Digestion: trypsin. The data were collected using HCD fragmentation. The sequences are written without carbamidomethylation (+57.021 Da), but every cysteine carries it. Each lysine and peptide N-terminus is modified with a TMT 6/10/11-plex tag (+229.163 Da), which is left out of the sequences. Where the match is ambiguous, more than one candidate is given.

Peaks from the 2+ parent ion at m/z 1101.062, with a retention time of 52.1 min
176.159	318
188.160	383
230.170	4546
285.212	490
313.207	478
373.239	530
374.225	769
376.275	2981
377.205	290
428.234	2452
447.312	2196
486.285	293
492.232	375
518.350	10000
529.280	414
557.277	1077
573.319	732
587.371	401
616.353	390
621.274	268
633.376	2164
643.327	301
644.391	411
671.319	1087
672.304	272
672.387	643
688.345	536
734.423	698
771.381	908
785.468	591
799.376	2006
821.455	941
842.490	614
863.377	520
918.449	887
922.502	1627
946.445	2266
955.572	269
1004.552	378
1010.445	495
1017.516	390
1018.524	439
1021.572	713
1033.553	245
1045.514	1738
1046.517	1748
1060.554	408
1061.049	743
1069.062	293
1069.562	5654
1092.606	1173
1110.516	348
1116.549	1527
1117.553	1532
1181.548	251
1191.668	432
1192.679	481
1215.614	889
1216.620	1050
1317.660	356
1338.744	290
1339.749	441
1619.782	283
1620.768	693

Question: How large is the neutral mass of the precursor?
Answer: Result 2200.109 Da; calc: (m/z − 1.00728) × 2.

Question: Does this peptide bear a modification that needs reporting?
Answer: Yes. The peptide carries the following: oxidation on M1.

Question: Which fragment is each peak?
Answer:
mz,ion
230.170,tag ion
376.275,y1+
377.205,b1+
428.234,b2-CH4SO+
447.312,y2+
492.232,b2+
518.350,y3+
557.277,b3-CH4SO+
621.274,b3+
671.319,b4-CH4SO+
1069.062,parent-CH4SO++
1317.660,b10-CH4SO+
1619.782,b13-CH4SO+

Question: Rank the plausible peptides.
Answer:
1. M[+15.9949]DENEFVAVTSTNAAK (0.85)